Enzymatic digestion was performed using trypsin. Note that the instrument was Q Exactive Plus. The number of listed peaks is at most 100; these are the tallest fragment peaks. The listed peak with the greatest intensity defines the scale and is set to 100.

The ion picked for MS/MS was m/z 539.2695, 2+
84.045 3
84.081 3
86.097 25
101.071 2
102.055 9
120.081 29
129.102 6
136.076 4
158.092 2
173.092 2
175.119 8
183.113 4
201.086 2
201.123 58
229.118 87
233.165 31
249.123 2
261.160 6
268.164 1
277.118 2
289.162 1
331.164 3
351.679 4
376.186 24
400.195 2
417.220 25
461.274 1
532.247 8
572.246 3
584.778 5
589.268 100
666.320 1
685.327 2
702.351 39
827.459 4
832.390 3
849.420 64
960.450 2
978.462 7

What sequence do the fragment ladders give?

Since the precursor at m/z 539.2695 has charge 2+, its neutral mass is 1076.524 Da.

Stepping through the y ions from the C-terminus, beginning from water plus a proton (19.018):
y1 175.119: +156.101 = R
y2 289.162: +114.043 = N
y3 417.220: +128.058 = Q
y4 532.247: +115.027 = D
y5 589.268: +57.021 = G
y6 702.351: +113.083 = L/I
y7 849.420: +147.069 = F
y8 978.462: +129.042 = E
Difference between MH+ and the last y ion: 99.07 = V

b series read N-terminus first; origin at a proton (1.007):
b2 229.118: +228.111 = a gap that fits D + L/I, or E + V, or M + P (order open)
b3 376.186: +147.068 = F

The peptide VEFIGDQNR is the match, with a theoretical mass of 1076.525 Da. The mass differences alone cannot distinguish L from I.

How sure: near certain
Peak annotations: imm E-18 84.05 | imm L/I 86.10 | imm Q 101.07 | imm E 102.06 | imm F 120.08 | y1-17 158.09 | y1 175.12 | a2 201.12 | b2 229.12 | internal FI-28 233.17 | internal EF-28 249.12 | internal FI 261.16 | internal EF 277.12 | y2 289.16 | y6^2 351.68 | b3 376.19 | y3-17 400.20 | y3 417.22 | y4 532.25 | y5-17 572.25 | y5 589.27 | y6-17 685.33 | y6 702.35 | y7-17 832.39 | y7 849.42 | y8-18 960.45 | y8 978.46